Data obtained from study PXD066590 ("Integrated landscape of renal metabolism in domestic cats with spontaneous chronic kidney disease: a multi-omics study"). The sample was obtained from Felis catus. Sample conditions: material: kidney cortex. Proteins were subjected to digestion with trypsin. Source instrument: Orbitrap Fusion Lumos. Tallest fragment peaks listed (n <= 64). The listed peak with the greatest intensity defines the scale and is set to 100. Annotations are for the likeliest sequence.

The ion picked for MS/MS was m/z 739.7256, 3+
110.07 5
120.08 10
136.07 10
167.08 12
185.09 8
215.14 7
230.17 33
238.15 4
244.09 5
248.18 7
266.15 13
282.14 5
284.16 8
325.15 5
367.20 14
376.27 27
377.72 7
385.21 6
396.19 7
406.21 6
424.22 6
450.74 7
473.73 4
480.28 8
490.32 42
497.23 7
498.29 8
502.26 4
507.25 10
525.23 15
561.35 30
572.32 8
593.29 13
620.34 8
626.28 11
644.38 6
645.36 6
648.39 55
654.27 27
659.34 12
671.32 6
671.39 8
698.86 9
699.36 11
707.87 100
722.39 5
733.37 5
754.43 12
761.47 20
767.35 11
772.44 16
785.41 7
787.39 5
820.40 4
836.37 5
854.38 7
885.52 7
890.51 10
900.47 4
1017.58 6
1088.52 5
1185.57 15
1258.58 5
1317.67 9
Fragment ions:
y1 376.27
y2 490.32
y3 561.35
y4 648.39
y5 761.47
y6 890.51
y10 1317.67
y10^2 659.34
y11^2 707.87
b9 900.47
y11-18^2 698.86
y11-17^2 699.36
b4-18 325.15
b5-18 424.22
b8-18 785.41
int PS-18 167.08
int PS 185.09
int TL 215.14
int NE 244.09
int PSV-18 266.15
int PPS 282.14
int PSV 284.16
int PSVT 385.21
int PPSN 396.19
int PSVTL 498.29
int PPSNE 525.23
int PSVTLF 645.36
int PPSNEE 654.27
immonium F 120.08
whole tag 230.17
Interpretation: SAPSVTLFPPSNEELSANK(tmt)
Probability correct: 90%
Alternatives: none close
Mods: a TMT 6/10/11-plex tag on K19
Chemical formula: C95[13C]4H158N23[15N]O33
Monoisotopic mass: 2216.1528 Da
Mass error: +1.0 ppm
Matched intensity: 66%
Backbone bonds with an ion: 8 of 18